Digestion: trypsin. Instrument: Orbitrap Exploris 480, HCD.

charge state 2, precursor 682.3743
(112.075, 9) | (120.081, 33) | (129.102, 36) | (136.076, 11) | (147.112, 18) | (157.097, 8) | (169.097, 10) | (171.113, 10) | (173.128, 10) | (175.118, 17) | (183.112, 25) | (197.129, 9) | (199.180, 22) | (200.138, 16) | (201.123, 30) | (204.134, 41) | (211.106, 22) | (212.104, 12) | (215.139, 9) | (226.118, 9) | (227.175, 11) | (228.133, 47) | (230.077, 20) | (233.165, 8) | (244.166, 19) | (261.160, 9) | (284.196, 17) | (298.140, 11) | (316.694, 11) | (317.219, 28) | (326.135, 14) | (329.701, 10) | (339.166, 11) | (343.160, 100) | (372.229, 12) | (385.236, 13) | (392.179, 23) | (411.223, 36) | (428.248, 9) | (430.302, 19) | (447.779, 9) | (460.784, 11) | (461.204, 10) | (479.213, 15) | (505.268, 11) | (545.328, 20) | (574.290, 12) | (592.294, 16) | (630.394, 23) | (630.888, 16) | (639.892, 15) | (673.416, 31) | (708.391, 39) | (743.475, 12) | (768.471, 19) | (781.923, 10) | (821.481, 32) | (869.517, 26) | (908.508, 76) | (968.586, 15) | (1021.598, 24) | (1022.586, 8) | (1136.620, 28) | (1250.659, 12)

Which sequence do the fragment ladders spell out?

From precursor m/z 682.3743 and charge 2+, the neutral mass comes to 1362.734 Da.

Beginning at water plus a proton (19.018), read the y ions from the C-terminus:
y1 147.112: +128.094 = K
y2 204.134: +57.022 = G
y3 317.219: +113.085 = L/I
y4 430.302: +113.083 = L/I
y5 545.328: +115.026 = D
y6 708.391: +163.063 = Y
y7 821.481: +113.090 = L/I
y8 908.508: +87.027 = S
y9 1021.598: +113.090 = L/I
y10 1136.620: +115.022 = D
y11 1250.659: +114.039 = N
Difference between MH+ and the last y ion: 113.08 = L/I

The b ladder begins at 1.007 (a proton) and is read from the N-terminus:
b2 228.133: +227.126 = maybe A + R, or L/I + N, or Q + V; order not shown
b3 343.160: +115.027 = D

matched_peptide = LNDLSLYDLLGK; calculated_mass = 1362.739 Da. Note that the steps do not separate L from I.

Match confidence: 99%
Peak labels:
mz,ion
129.102,y1-H2O
136.076,Y immonium
147.112,y1
171.113,int(LG)
173.128,int(LS-CO)
183.112,int(LS-H2O)
199.180,int(LL-CO)
200.138,a2
201.123,int(LS)
204.134,y2
211.106,b2-NH3
227.175,int(LL)
228.133,b2
230.077,int(ND)
284.196,int(LLG)
317.219,y3
326.135,b3-NH3
343.160,b3
392.179,int(LYD)
430.302,y4
479.213,int(SLYD)
505.268,int(LYDL)
545.328,y5
708.391,y6
821.481,y7
908.508,y8
1021.598,y9
1136.620,y10
1250.659,y11